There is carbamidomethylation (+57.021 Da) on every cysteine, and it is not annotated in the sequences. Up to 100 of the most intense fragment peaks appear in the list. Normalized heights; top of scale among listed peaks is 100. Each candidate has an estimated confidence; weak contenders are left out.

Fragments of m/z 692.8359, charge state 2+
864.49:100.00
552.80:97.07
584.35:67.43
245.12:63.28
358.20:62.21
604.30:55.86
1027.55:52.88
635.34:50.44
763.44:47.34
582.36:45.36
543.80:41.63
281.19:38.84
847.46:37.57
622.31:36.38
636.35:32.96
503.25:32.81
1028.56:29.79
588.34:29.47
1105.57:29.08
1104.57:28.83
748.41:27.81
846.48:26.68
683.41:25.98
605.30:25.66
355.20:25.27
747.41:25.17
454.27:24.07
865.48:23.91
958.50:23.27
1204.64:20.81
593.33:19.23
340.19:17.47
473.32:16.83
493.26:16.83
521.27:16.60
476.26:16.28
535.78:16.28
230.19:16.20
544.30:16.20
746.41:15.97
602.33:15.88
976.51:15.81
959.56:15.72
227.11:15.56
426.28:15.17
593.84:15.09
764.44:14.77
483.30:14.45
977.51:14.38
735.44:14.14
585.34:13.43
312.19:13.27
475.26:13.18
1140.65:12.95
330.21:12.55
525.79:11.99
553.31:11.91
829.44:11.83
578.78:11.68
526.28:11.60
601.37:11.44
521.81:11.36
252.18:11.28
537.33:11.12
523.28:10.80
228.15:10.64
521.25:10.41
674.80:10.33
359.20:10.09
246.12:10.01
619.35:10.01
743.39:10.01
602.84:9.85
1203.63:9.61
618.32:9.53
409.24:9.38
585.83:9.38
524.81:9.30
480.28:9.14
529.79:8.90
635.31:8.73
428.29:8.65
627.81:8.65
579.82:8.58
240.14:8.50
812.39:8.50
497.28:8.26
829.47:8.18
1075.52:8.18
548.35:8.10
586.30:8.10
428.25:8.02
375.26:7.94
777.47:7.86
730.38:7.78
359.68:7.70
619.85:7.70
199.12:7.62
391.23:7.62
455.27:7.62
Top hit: EDLYTKPEQVY
Posterior probability: 99%
Modified residues: none
Calculated mass: 1383.6558 Da
Intensity explained: 51%
Bond coverage: 9 of 10
Species: Saccharomyces cerevisiae
Measured neutral mass: 1383.657 Da
Termini: one end was not made by the enzyme
Stretches of unproven order: E1-D2
Peak annotations: 227.11: b2-H2O, 245.12: b2, 281.19: y2, 330.21: a3, 340.19: b3-H2O, 358.20: b3, 359.20: b3 iso1, 391.23: y3-H2O, 409.24: y3, 493.26: a4, 503.25: b4-H2O, 521.27: b4, 552.80: b9++, 604.30: b5-H2O, 605.30: b5-H2O iso1, 618.32: y5-NH3, 622.31: b5, 635.34: y5, 746.41: y6-NH3, 763.44: y6, 764.44: y6 iso1, 829.44: b7-H2O, 846.48: y7-H2O, 847.46: b7, 864.49: y7, 865.48: y7 iso1, 958.50: b8-H2O, 959.56: b8-H2O iso1, 976.51: b8, 1027.55: y8, 1028.56: y8 iso1, 1104.57: b9, 1140.65: y9, 1203.63: b10

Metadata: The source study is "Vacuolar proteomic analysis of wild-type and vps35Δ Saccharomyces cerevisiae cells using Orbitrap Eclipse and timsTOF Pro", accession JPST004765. Species of origin: Saccharomyces cerevisiae. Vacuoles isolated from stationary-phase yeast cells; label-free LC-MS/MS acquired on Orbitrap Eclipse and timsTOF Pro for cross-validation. Digest: trypsin. Fragments were measured at unit resolution, so match them within 0.5 m/z.